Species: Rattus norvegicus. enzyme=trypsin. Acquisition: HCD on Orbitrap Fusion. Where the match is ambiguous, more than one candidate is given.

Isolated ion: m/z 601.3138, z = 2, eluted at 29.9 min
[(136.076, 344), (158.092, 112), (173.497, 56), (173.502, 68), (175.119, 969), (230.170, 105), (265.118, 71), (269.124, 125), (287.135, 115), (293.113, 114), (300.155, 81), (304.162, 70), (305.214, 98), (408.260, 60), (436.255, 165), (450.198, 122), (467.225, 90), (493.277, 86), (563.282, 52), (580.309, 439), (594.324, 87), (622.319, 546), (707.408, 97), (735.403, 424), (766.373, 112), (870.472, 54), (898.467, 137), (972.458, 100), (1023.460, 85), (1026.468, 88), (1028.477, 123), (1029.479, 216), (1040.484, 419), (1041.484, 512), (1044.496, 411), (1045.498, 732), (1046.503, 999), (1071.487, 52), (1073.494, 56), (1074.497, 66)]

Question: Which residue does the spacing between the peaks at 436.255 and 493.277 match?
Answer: Gap: 57.022 | Match: glycine (G) | Residue mass: 57.021

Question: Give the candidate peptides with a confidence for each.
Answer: (tmtpro)-MGELYER
Conf.: 99%
Competing matches: none in contention

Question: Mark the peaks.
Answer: 136.076 Imm-Y, 158.092 y1-NH3, 175.119 y1, 265.118 internal-YE-CO, 287.135 y2-NH3, 293.113 internal-YE, 300.155 internal-GEL, 304.162 y2, 305.214 whole tag, 408.260 a1, 436.255 b1, 450.198 y3-NH3, 467.225 y3, 493.277 b2, 563.282 y4-NH3, 580.309 y4, 594.324 a3, 622.319 b3, 707.408 a4, 735.403 b4, 766.373 y6, 870.472 a5, 898.467 b5

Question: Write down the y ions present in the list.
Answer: y1, y2, y3, y4 and y6.

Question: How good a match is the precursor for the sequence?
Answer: The expected m/z is 601.3140, making the error -0.3 ppm.

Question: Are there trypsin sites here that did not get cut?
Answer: No, none.